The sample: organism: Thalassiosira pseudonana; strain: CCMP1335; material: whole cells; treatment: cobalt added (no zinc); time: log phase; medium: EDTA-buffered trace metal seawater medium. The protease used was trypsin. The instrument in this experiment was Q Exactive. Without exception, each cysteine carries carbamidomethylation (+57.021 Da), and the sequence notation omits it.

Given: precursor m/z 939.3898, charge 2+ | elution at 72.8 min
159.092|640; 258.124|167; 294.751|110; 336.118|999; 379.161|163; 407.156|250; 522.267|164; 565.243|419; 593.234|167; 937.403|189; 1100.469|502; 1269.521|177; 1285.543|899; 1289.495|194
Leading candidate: YGDAWGQYADNDNNFK (0.90)
Calculated monoisotopic mass: 1876.7653 Da
Mass error: -0.1 ppm
Matched intensity: 90%
Backbone bonds with an ion: 6 of 15
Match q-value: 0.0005
Protein: Uncharacterized protein (THAPSDRAFT_21444, B8BVA1)
Position in protein: 21-36
Stretches of unproven order: Y1-D3, G6-Q7, A9-D12, N13-K16
Interpreted peaks:
- 522.267: y4
- 937.403: y8
- 1100.469: y9
- 1285.543: y11
- 336.118: b3
- 407.156: b4
- 593.234: b5
- 379.161: a4
- 565.243: a5
- 258.124: int AW
- 159.092: immonium W